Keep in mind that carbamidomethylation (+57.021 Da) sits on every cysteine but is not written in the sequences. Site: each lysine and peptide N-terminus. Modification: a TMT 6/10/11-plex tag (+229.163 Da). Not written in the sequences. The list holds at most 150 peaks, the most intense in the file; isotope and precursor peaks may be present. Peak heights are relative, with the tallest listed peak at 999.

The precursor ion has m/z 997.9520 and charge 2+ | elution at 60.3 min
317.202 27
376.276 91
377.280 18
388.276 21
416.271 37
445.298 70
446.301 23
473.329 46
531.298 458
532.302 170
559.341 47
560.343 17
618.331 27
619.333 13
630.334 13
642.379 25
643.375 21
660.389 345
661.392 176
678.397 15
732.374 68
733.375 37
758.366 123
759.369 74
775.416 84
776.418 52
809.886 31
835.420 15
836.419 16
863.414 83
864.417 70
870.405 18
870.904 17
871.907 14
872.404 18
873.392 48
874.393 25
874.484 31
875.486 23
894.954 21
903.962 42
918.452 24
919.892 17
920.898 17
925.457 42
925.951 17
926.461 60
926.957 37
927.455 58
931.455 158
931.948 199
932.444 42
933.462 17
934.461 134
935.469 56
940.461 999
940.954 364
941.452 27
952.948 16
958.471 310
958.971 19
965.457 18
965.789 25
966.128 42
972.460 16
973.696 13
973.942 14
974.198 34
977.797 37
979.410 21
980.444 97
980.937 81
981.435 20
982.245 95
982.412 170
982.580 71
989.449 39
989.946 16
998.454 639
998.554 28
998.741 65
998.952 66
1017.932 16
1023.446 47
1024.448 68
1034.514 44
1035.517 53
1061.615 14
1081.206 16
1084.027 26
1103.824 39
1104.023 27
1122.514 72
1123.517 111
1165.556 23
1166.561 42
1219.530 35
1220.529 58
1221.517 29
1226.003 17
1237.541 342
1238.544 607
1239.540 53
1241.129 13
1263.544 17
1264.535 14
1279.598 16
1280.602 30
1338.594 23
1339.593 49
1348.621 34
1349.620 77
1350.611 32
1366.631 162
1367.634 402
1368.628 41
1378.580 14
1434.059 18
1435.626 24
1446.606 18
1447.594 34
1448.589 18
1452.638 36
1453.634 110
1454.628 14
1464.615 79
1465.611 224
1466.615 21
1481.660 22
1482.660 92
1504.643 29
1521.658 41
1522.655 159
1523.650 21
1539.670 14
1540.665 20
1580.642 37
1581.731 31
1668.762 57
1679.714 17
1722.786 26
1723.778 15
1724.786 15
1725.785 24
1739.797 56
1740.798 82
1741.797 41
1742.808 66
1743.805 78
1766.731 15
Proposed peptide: SVDSNMCVDTNS[+79.9663]K
Estimated probability: 0.99
Modifications: phosphorylation on S12
Chemical formula: C71[13C]8H134N19[15N]2O32PS2
Calculated monoisotopic mass: 1993.8892 Da
Intensity explained: 31%
Bond coverage: 12 of 12
Precursor neutral mass: 1993.889 Da
Ion assignments:
b1 317.20
y1 376.28
y1 13C 377.28
a2 388.28
b2 416.27
y2-H3PO4 445.30
y2-H3PO4 13C 446.30
b3 531.30
b3 13C 532.30
y3-H3PO4 559.34
y3-H3PO4 13C 560.34
b4 618.33
b4 13C 619.33
y4-H3PO4 660.39
y4-H3PO4 13C 661.39
b5 732.37
b5 13C 733.38
y4 758.37
y4 13C 759.37
y5-H3PO4 775.42
y5-H3PO4 13C 776.42
a6 835.42
a6 13C 836.42
b6 863.41
b6 13C 864.42
y5 873.39
y5 13C 874.39
y6-H3PO4 874.48
y6-H3PO4 13C 875.49
y6 972.46
prec-NH3^2+ 989.45
prec-NH3^2+ 13C 989.95
b7 1023.45
y7-H3PO4 1034.51
y7-H3PO4 13C 1035.52
b8 1122.51
y8-H3PO4 1165.56
b9-H2O 1219.53
b9 1237.54
y8 1263.54
y9-H3PO4 1279.60
b10 1338.59
y10-H3PO4 1366.63
y10-H2O 1446.61
y10-NH3 1447.59
y10-NH3 13C 1448.59
b11 1452.64
y10 1464.62
y11-H3PO4 1481.66
b12-H3PO4 1521.66

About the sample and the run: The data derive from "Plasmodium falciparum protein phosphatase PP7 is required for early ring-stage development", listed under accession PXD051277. The sample comes from Plasmodium falciparum 3D7. Sample details: strain: 3D7 DiCre PP7-HA:loxP; material: schizonts (saponin-lysed parasite pellet); medium: RPMI 1640 with Albumax II in human erythrocytes; extract: SMOAC phosphopeptide enrichment, basic reversed-phase fractionation; tmt channels: vehicle (DMSO) vs rapamycin-induced PP7 disruption, 5 each; fraction: fraction 4. enzyme=trypsin. Note that the data were acquired on Orbitrap Eclipse with CID fragmentation.